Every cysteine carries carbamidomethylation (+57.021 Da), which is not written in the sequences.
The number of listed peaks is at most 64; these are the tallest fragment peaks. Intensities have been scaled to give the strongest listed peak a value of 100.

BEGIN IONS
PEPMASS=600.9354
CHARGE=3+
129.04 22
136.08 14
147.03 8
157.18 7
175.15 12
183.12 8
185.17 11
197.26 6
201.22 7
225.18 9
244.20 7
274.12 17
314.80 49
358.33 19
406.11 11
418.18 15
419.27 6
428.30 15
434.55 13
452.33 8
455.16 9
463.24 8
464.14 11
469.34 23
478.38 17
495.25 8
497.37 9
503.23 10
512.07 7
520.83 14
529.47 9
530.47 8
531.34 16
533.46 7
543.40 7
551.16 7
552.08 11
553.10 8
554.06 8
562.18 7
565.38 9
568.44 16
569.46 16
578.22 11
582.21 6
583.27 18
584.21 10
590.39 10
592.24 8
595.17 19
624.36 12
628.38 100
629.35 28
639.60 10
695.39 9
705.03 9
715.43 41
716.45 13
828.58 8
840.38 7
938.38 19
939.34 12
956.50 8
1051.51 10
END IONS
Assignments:
175.15 y1 +R
418.18 y3 +QD
531.34 y4 +L
628.38 y5 +P
314.80 y5++
715.43 y6 +S
828.58 y7 +L
705.03 y13++
157.18 y1-H2O
578.22 b11-H2O++
568.44 p-H3PO4+++
595.17 p-H2O+++
629.35 y5 13C
716.45 y6 13C
Best hit: QPS[Phospho]PSHDGSLSPLQDR, probability 0.70; QPSPS[Phospho]HDGSLSPLQDR, probability 0.10; QPSPSHDGS[Phospho]LSPLQDR, probability 0.10
Positional isomers that this scan does not fully resolve.
Source protein: Protein phosphatase 1 regulatory subunit 14A (PPP1R14A, Q96A00) | Taxon: Homo sapiens

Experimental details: The sample is from Homo sapiens. Sample conditions: material: fresh frozen brain tissue; clinical group: normal brain. The instrument in this experiment was Orbitrap Fusion Lumos. Expect fragment mass errors of up to 0.5 m/z.